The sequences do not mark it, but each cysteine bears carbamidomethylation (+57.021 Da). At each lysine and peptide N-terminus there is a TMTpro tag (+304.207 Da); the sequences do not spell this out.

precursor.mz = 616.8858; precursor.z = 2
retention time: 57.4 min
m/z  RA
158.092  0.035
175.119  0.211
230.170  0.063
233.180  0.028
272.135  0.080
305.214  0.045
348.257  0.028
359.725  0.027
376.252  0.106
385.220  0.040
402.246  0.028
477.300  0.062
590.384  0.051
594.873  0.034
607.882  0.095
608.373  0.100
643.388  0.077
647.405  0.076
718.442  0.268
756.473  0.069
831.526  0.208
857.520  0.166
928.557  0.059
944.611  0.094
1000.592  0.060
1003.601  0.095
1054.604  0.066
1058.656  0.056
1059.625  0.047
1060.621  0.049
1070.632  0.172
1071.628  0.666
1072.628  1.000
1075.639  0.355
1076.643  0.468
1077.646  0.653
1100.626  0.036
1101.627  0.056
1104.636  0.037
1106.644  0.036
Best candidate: ATLGAILNR, probability 99%
PTMs: only the fixed ones; Monoisotopic mass: 1231.7573 Da; Share of listed intensity explained: 32%; Cleavages seen: 8 of 8; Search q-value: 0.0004; Species: Mus musculus; Neutral mass: 1231.757 Da; Termini: one end was not made by the enzyme; Order not shown by the fragments: none
Marked peaks: 158.092: y1-NH3; 175.119: y1; 272.135: y2-NH3; 305.214: whole tag; 348.257: a1; 376.252: b1; 385.220: y3-NH3; 402.246: y3; 477.300: b2; 590.384: b3; 607.882: precursor-H2O^2; 608.373: precursor-NH3^2; 643.388: y6; 647.405: b4; 718.442: b5; 756.473: y7; 831.526: b6; 857.520: y8; 944.611: b7; 1058.656: b8

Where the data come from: Organism of origin: Mus musculus. Recorded for this sample: extract: streptavidin-enriched biotinylated proteins; fraction: fraction 10. The peptides result from digestion with trypsin. Fragmentation mode: HCD.